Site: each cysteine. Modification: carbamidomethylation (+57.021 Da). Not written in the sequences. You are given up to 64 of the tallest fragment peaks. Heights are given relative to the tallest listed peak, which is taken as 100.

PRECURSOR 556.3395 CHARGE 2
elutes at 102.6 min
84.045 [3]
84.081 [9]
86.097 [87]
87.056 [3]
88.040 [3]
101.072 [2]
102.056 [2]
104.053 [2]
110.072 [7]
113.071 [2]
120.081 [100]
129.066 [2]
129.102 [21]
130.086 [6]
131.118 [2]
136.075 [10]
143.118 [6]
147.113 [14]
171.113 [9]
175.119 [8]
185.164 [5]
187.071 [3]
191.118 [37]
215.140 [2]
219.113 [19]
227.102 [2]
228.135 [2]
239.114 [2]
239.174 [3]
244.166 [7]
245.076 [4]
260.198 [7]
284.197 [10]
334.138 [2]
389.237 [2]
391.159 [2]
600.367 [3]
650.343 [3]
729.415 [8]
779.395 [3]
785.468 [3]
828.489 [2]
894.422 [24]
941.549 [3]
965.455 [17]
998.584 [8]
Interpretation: IGLVDELKPK
Probability correct: 0.50
Alternative assignments: IGLVEDLKPK (0.30)
Fragment assignments for the first candidate: 147.113 = y1+; 244.166 = y2+; 729.415 = y6+; 828.489 = y7+; 998.584 = y9+; 171.113 = b2+; 284.197 = b3+; 129.102 = y1-H2O+; 130.086 = y1-NH3+; 143.118 = a2+; 84.045 = immonium E-H2O; 84.081 = immonium K-NH3; 86.097 = immonium L/I; 88.040 = immonium D; 102.056 = immonium E

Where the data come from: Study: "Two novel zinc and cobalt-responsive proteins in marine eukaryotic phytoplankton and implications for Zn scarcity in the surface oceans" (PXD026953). Conditions of this sample: organism: Thalassiosira pseudonana; strain: CCMP1335; material: whole cells; treatment: zinc added (no cobalt); time: log phase; medium: EDTA-buffered trace metal seawater medium. The proteins were cleaved with trypsin. Acquisition was done on Q Exactive.